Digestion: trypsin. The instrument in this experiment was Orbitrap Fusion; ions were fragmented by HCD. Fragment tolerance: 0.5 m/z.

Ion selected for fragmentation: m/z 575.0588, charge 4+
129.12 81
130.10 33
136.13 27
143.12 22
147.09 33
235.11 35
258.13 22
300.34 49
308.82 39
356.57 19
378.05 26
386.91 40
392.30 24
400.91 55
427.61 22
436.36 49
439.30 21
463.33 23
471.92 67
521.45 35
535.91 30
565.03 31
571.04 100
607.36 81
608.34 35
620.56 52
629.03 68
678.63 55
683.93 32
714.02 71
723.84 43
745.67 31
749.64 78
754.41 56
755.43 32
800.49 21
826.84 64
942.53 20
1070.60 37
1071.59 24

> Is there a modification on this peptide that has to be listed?
No reportable modification.

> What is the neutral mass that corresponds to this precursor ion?
M = (m/z − 1.00728) × 4 = 2296.206 Da.

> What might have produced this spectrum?
KSREDLAAAVSVSTKFPAYEK, probability 99%

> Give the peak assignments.
129.12: y1-H2O
136.13: Y immonium
147.09: y1
258.13: y2-H2O
308.82: b5²⁺
378.05: y6²⁺
400.91: b7²⁺
436.36: b8²⁺
439.30: y3
471.92: b9²⁺
521.45: b10²⁺
535.91: y9²⁺
565.03: b11²⁺
607.36: y5
608.34: y5 iso1
629.03: y11²⁺
678.63: y12²⁺
714.02: y13²⁺
723.84: y20³⁺
749.64: y14²⁺
754.41: y6
755.43: y6 iso1
800.49: b7
942.53: b9
1070.60: y9
1071.59: y9 iso1

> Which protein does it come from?
Tight junction protein 2 (Tjp2, Q9Z0U1), residues 683 to 703.